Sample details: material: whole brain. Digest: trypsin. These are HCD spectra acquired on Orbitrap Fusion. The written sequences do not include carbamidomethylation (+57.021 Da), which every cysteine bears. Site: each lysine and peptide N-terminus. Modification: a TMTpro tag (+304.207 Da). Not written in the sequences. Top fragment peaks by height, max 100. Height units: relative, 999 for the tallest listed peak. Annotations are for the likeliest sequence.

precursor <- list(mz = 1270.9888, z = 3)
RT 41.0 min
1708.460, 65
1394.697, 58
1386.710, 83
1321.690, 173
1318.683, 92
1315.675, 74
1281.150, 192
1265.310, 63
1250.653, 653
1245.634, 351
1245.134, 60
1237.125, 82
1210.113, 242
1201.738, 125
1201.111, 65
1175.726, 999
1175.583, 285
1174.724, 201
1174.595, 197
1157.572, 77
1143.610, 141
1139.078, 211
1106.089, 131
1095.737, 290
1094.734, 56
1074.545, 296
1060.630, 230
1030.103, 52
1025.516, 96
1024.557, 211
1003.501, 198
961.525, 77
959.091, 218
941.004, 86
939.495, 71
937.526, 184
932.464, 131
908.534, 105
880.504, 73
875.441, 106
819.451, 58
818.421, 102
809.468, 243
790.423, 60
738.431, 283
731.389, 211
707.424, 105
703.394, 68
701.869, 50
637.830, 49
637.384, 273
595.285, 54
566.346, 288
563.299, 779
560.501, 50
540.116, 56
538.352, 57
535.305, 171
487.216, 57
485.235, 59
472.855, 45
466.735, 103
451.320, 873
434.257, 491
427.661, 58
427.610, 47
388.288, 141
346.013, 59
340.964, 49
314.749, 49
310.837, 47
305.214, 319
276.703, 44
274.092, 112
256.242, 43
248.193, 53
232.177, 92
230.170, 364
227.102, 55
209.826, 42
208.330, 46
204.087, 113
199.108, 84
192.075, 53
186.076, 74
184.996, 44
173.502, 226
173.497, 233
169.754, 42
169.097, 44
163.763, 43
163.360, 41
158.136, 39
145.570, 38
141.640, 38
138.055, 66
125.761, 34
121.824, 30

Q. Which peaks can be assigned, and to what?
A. 451.320 y1 +K, 566.346 y2 +D, 637.384 y3 +A, 738.431 y4 +T, 809.468 y5 +A, 880.504 y6 +A, 937.526 y7 +G, 1024.557 y8 +S, 1250.653 y10 +PE, 1321.690 y11 +A, 1106.089 y17++, 1318.683 y22++, 434.257 b1 +E, 563.299 b2 +E, 731.389 b4 +PA, 818.421 b5 +S, 875.441 b6 +G, 932.464 b7 +G, 1003.501 b8 +A, 1074.545 b9 +A, 1175.583 b10 +T, 1139.078 b18++, 1174.595 b19++ +A, 1210.113 b20++ +A, 1245.634 b21++ +A, 1281.150 b22++ +A, 1157.572 b10-H2O, 1201.111 b20-H2O++, 1237.125 b21-NH3++, 535.305 a2, 703.394 a4, 790.423 a5, 1265.310 prec-NH3+++, 169.097 internal-PA, 199.108 internal-TP, 227.102 internal-EP, 305.214 intact tag

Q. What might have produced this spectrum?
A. EEPASGGAATPAAADKDEAAAAPESGAATADK, probability 99%

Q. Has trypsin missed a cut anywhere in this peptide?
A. n = 1; after K16.